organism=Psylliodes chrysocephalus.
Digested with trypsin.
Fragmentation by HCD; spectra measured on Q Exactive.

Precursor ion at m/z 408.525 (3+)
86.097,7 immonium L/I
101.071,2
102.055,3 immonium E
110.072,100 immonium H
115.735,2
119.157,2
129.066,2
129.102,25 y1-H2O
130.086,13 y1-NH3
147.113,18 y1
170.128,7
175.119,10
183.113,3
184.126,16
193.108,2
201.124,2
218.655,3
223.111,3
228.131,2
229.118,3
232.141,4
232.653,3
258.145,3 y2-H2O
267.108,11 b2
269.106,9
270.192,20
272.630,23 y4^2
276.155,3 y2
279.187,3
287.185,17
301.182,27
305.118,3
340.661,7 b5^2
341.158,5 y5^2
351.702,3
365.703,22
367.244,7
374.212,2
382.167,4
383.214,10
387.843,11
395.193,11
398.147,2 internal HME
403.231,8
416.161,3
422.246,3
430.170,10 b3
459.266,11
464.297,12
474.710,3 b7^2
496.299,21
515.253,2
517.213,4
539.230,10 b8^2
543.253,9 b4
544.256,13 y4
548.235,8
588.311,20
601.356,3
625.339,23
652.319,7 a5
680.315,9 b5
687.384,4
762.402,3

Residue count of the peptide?
Residue count: 9.

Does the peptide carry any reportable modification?
Nope.

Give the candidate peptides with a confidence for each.
  HEYLHHMEK (99%)

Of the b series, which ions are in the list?
b2, b3, b4, b5, b7 and b8.